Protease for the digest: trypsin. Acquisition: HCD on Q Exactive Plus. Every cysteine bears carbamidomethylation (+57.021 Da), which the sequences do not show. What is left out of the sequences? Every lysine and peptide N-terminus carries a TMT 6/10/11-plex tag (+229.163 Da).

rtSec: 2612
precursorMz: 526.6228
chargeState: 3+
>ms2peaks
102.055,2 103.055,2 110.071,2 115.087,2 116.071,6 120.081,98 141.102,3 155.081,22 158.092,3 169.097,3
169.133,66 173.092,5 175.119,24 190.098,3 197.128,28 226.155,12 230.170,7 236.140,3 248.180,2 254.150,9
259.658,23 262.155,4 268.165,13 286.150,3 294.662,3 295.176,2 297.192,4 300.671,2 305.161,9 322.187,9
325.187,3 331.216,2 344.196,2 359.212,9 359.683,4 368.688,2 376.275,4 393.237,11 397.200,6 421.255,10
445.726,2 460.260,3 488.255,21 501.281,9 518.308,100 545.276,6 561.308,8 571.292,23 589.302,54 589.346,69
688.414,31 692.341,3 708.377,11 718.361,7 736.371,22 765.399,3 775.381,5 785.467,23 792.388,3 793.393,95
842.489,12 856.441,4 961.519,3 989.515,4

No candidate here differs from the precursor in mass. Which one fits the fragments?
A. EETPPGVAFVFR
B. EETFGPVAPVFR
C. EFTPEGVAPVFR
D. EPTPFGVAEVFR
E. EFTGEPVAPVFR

EETFGPVAPVFR, listed as B. How many b and y ions match? 6 for A, 17 for B, 10 for C, 4 for D and 13 for E.

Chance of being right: 99%
Interpreted peaks: imm. E = 102.055; imm. F = 120.081; int. AP-CO = 141.102; int. GP = 155.081; y(1)-NH3 = 158.092; int. AP = 169.097; int. PV-CO = 169.133; y(1) = 175.119; int. PV = 197.128; whole tag = 230.170; int. GPV = 254.150; y(4)^2+ = 259.658; int. PVA = 268.165; y(5)^2+ = 295.176; y(2)-NH3 = 305.161; y(2) = 322.187; int. GPVA = 325.187; a(1) = 331.216; int. PVF = 344.196; b(1) = 359.212; y(7)^2+ = 393.237; y(3) = 421.255; a(2) = 460.260; b(2) = 488.255; y(4)-NH3 = 501.281; y(4) = 518.308; a(3) = 561.308; b(3)-H2O = 571.292; b(3) = 589.302; y(5) = 589.346; y(6) = 688.414; a(4) = 708.377; b(4)-H2O = 718.361; b(4) = 736.371; a(5) = 765.399; b(5)-H2O = 775.381; y(7) = 785.467; b(5) = 793.393; y(8) = 842.489; a(7) = 961.519; b(7) = 989.515